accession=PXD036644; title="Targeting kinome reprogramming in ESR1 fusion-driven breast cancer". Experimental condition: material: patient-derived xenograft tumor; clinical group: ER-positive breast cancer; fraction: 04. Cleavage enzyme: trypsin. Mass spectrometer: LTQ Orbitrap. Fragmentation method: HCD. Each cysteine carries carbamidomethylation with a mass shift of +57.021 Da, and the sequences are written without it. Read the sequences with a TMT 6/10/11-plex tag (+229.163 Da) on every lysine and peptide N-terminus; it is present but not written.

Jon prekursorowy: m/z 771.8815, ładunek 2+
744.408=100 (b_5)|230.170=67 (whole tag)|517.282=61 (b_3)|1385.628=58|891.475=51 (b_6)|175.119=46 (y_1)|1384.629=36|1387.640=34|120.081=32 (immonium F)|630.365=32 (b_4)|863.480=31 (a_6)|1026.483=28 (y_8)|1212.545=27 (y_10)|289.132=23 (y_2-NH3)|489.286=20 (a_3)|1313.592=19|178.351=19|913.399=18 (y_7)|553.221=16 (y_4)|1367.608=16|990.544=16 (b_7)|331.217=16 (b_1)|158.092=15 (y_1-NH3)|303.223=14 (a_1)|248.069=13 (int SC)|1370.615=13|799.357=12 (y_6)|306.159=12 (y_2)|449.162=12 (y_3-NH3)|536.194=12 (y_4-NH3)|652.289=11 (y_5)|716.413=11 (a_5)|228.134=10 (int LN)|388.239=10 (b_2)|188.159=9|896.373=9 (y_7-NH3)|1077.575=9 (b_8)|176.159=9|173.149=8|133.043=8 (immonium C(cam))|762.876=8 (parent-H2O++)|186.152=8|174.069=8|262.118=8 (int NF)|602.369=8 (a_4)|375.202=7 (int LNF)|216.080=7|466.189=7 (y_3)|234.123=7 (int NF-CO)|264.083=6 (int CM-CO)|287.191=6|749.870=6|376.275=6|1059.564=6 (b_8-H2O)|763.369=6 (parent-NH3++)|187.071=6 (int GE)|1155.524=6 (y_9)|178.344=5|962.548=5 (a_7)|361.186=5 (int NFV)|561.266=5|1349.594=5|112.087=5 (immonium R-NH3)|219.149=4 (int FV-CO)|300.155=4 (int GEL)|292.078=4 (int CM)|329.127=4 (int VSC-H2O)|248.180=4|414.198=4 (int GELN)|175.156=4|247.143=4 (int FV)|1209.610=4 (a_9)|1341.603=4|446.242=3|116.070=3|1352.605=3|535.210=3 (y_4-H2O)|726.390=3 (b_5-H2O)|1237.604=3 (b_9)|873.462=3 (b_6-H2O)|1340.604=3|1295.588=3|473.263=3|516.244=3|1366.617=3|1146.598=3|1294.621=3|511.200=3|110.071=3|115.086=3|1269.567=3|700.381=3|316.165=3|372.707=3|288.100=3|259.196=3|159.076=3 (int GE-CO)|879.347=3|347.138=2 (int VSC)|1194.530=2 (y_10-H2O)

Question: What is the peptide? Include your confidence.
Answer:
1. TGELNFVSCMR | 0.99

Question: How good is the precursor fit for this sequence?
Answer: theoretical_mz=771.8839; error=-3.2 ppm.

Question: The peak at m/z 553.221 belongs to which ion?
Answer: m/z 553.221 is labelled y_4, which refers to the last 4 residues (SCMR), charge 1+.

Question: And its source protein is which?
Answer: Ester hydrolase C11orf54 homolog (Q91V76, Mus musculus), residues 179 to 189; number of other genes with the same peptide: 1.

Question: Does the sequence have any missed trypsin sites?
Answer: Count: 0.